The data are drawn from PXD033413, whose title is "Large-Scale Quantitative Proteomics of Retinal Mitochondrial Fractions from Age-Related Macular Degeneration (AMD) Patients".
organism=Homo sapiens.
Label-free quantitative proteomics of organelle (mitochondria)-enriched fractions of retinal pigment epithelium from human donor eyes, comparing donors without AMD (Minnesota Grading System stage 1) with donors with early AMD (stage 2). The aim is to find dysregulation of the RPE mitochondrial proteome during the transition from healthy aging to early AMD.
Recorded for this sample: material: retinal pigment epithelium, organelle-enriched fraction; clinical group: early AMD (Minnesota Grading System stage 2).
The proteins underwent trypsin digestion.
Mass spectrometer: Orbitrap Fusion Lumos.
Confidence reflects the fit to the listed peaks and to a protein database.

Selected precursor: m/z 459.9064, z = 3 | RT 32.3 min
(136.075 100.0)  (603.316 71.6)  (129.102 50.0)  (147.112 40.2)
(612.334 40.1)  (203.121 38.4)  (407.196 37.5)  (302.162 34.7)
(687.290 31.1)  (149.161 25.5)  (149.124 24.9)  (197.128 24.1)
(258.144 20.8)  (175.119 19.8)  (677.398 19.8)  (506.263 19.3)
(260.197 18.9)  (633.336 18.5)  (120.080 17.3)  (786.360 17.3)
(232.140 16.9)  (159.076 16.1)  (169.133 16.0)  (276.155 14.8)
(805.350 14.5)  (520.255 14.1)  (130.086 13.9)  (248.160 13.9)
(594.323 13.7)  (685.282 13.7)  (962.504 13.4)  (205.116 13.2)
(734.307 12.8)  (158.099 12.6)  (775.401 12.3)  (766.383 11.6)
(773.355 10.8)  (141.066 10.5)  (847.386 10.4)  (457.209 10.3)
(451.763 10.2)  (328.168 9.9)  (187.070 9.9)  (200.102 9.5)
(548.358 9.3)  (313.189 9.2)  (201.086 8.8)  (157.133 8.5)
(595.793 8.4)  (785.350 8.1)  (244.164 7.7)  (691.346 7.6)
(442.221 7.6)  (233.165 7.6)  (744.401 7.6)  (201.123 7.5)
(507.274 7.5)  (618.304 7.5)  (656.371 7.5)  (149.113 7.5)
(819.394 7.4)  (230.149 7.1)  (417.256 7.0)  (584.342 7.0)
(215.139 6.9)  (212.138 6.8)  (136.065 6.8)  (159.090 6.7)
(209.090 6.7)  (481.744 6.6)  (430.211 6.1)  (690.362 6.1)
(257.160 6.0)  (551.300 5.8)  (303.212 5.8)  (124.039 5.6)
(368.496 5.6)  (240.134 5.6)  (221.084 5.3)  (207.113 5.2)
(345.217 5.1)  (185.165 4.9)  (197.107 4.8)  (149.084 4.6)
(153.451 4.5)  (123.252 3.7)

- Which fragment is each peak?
  y1 +K 147.11, y2 +E 276.16, y3 +M 407.20, y4 +V 506.26, y5 +P 603.32, y5^2 302.16, y6 +Y 766.38, y8 +PV 962.50, b2 +GE 187.07, b6 612.33, b7 +Y 775.40, y1-H2O 129.10, y1-NH3 130.09, y2-H2O 258.14, b6-H2O 594.32, a2 159.08, a6 584.34, internal PVM 328.17, internal PVME 457.21, imm(Y) 136.08

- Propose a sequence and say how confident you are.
  GETKPVYPVMEK, 99%

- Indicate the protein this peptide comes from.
  Sodium- and chloride-dependent GABA transporter 2 (SLC6A13, Q9NSD5), residues 12 to 23.

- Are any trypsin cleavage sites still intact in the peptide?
  None.